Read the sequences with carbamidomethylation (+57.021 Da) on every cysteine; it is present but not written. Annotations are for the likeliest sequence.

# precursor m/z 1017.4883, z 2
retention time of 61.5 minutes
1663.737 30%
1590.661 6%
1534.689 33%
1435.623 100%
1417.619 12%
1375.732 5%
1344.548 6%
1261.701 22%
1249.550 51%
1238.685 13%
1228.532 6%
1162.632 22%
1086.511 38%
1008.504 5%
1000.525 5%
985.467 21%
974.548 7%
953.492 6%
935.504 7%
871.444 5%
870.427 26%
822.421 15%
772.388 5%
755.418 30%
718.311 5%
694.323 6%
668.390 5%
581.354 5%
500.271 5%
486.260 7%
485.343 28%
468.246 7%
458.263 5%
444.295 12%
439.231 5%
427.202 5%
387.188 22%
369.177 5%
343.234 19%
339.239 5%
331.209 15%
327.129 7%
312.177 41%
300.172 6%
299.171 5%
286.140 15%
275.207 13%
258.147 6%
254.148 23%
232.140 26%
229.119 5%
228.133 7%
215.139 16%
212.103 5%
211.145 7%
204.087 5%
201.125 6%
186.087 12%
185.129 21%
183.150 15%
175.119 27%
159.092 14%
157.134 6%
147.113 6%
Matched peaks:
| m/z | ion |
|---|---|
| 175.12 | y(1) +R |
| 232.14 | y(2) +G |
| 331.21 | y(3) +V |
| 444.30 | y(4) +L |
| 581.35 | y(5) +H |
| 668.39 | y(6) +S |
| 755.42 | y(7) +S |
| 870.43 | y(8) +D |
| 985.47 | y(9) +D |
| 1086.51 | y(10) +T |
| 1249.55 | y(11) +M(diox) |
| 1435.62 | y(12) +W |
| 718.31 | y(12)++ |
| 1534.69 | y(13) +V |
| 1663.74 | y(14) +E |
| 215.14 | b(2) +IT |
| 500.27 | b(5) +GVE |
| 1590.66 | b(14) |
| 1417.62 | y(12)-H2O |
| 254.15 | b(3)-H2O |
| 201.13 | internal VE-CO |
| 229.12 | internal VE |
| 258.15 | internal TGV |
| 286.14 | internal GVE |
| 387.19 | internal TGVE |
| 159.09 | W immonium |
Matches:
1) ITGVEVWM(diox)TDDSSHLVGR (good)
Modifications: dioxidation on M8; Calculated monoisotopic mass: 2032.9524 Da; Precursor error: +4.7 ppm; Share of listed intensity explained: 60%; From protein: Jacalin-type lectin domain-containing protein (DPMN_032081, A0A9D4M163); Protein positions: 81-98; Taxon: Dreissena polymorpha; Order not fixed by the main ion series: I1-T2, G3-V4

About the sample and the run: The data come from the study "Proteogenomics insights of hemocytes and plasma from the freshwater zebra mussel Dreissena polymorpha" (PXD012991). This one is from Dreissena polymorpha. The protease here was trypsin. MS instrument: Q Exactive.